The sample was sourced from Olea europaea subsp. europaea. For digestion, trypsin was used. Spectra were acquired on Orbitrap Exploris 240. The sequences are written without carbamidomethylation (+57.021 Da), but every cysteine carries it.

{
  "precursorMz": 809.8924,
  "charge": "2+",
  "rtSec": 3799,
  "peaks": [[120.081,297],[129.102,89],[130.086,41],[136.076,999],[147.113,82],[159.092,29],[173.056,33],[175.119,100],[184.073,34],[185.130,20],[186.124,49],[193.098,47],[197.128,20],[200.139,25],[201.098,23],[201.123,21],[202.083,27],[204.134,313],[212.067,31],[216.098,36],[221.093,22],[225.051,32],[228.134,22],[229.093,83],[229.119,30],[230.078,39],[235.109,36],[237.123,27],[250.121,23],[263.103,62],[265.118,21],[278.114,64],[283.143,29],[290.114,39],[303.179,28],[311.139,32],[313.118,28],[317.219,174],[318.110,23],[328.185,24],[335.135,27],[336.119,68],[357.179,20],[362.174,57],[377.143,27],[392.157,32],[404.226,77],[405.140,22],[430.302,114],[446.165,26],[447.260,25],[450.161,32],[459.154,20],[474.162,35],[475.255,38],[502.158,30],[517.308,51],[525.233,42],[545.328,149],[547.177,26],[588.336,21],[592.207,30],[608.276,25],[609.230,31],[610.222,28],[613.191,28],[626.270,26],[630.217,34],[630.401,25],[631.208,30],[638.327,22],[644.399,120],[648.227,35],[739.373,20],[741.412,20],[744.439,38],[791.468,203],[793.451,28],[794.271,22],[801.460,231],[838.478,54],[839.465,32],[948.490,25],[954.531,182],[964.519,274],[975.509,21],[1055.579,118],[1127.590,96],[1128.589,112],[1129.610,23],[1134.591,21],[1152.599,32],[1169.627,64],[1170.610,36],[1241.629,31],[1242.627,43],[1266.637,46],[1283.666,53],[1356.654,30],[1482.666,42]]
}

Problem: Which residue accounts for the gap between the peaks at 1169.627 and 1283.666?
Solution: Here the gap is 114.039, a match for asparagine (N) with its residue mass of 114.043.

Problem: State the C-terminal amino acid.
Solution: K (lysine).

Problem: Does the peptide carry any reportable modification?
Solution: No, nothing to report.

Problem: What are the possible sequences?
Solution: DGYNNTYFVDLLGK
Assignment confidence: 99%

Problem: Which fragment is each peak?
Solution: 120.081: imm F | 129.102: y1-H2O | 130.086: y1-NH3 | 136.076: imm Y | 147.113: y1 | 173.056: b2 | 186.124: y2-H2O | 193.098: int GY-CO | 201.098: int NN-CO | 201.123: int DL-CO | 204.134: y2 | 216.098: int NT | 221.093: int GY | 229.093: int NN | 229.119: int DL | 237.123: int TY-CO | 250.121: int YN-CO | 265.118: int TY | 278.114: int YN | 283.143: int YF-CO | 311.139: int YF | 317.219: y3 | 318.110: b3-H2O | 328.185: int VDL | 335.135: int GYN | 336.119: b3 | 362.174: int FVD | 392.157: int YNN | 430.302: y4 | 450.161: b4 | 475.255: int FVDL | 525.233: int YFVD | 545.328: y5 | 547.177: b5-NH3 | 644.399: y6 | 648.227: b6-NH3 | 791.468: y7 | 954.531: y8 | 1055.579: y9 | 1152.599: y10-NH3 | 1169.627: y10 | 1266.637: y11-NH3 | 1283.666: y11

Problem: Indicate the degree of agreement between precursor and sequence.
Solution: The calculated m/z comes out at 809.8910, for an error of +1.7 ppm.

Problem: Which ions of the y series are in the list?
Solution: y1, y2, y3, y4, y5, y6, y7, y8, y9, y10 and y11.

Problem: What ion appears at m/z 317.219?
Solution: Peak m/z 317.219 -> y3: the last 3 residues (LGK), charge 1+.

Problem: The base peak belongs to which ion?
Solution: The ion imm Y gives the peak at m/z 136.076; it corresponds to the immonium ion of tyrosine.